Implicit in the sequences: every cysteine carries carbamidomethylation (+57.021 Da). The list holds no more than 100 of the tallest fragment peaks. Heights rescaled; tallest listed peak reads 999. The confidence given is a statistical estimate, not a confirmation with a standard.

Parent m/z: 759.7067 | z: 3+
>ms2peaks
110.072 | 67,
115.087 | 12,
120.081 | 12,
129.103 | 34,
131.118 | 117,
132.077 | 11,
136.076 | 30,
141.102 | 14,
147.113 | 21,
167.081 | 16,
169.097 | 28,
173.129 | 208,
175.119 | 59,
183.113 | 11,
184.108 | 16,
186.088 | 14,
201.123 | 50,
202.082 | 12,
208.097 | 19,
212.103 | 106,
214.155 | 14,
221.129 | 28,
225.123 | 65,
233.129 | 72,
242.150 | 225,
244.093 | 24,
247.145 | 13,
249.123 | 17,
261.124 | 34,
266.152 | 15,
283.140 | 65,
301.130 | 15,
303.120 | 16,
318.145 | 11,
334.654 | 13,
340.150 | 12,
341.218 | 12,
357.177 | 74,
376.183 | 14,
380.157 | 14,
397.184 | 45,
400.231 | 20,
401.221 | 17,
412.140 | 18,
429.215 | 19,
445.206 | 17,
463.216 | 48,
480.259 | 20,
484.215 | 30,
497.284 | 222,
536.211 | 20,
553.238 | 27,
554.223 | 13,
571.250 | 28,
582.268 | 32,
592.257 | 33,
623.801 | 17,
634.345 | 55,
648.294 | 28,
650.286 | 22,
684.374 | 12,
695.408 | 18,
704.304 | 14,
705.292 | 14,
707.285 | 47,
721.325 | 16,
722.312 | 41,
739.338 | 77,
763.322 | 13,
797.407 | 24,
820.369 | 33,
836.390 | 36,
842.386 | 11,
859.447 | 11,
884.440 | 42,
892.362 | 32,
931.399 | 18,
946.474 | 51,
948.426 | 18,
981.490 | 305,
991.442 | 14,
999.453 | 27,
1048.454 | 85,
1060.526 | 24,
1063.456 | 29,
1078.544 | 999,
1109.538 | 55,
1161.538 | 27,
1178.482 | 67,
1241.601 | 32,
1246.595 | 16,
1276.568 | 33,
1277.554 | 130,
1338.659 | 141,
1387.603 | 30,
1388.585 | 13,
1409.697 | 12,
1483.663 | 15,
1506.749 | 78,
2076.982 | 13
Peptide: TVPNANSSPAPYPPSYHPPQR
P(correct): 0.99
Close rivals: none found
Mods: none
Theoretical neutral mass: 2276.0974 Da
Mass error: +0.4 ppm
Intensity explained: 59%
Bond coverage: 13 of 20
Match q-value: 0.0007
Explained peaks: y1 = 175.12, y3 = 400.23, y4 = 497.28, y5 = 634.35, y6 = 797.41, y7 = 884.44, y8 = 981.49, y9 = 1078.54, y10 = 1241.60, y11 = 1338.66, y12 = 1409.70, y13 = 1506.75, y19 = 2076.98, b2 = 201.12, y4-NH3 = 480.26, y9-H2O = 1060.53, b2-H2O = 183.11, a2 = 173.13, PA-CO internal = 141.10, PA internal = 169.10, PN-CO internal = 184.11, NA internal = 186.09, NS internal = 202.08, PN internal = 212.10, PY-CO internal = 233.13, PY internal = 261.12, PAP internal = 266.15, PNA internal = 283.14, YH internal = 301.13, PNAN internal = 397.18, PAPY internal = 429.22, YPPS internal = 445.21, PNANS internal = 484.22, PNANSS internal = 571.25, PPSYH internal = 582.27, imm H = 110.07, imm Y = 136.08

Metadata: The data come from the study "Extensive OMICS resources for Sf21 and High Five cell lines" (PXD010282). The study covers Spodoptera frugiperda and Trichoplusia ni. The sample: strain: Sf21; material: cells; extract: tryptic peptides, high pH reversed-phase prefractionated; method: MaxQuant Andromeda peak list, HCD FTMS. Digestion: trypsin. Note that fragments of known charge are reported as if singly charged.